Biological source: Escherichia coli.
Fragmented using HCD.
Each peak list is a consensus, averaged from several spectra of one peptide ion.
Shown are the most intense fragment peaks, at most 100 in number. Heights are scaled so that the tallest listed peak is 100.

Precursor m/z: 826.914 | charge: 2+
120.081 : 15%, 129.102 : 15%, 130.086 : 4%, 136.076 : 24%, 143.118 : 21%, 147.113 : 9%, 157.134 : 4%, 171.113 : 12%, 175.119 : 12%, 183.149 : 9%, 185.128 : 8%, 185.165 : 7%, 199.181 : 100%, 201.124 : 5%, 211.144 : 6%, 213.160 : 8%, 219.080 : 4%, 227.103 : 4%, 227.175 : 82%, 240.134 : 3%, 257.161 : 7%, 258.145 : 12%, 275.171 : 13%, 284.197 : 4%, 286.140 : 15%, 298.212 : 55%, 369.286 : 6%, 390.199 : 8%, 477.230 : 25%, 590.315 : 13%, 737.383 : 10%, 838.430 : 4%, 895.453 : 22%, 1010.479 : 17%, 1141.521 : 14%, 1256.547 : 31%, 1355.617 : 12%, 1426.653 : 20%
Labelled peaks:
mz,ion
147.113,y1
275.171,y2
390.199,y3
477.230,y4
590.315,y5
737.383,y6
838.430,y7
895.453,y8
1010.479,y9
1141.521,y10
1256.547,y11
1355.617,y12
1426.653,y13
227.175,b2
298.212,b3
129.102,y1-H2O
130.086,y1-NH3
257.161,y2-H2O
258.145,y2-NH3
199.181,a2
143.118,AV-CO internal
157.134,IA-CO internal
171.113,AV internal
185.128,IA internal
201.124,LS internal
284.197,IAV internal
286.140,AVD internal
120.081,Imm-F
Peptide call: LIAVDMDGTFLSDQK [99%]
PTMs: none
Matched intensity: 87%
Backbone bonds with an ion: 13 of 14
Protein's organism: Escherichia coli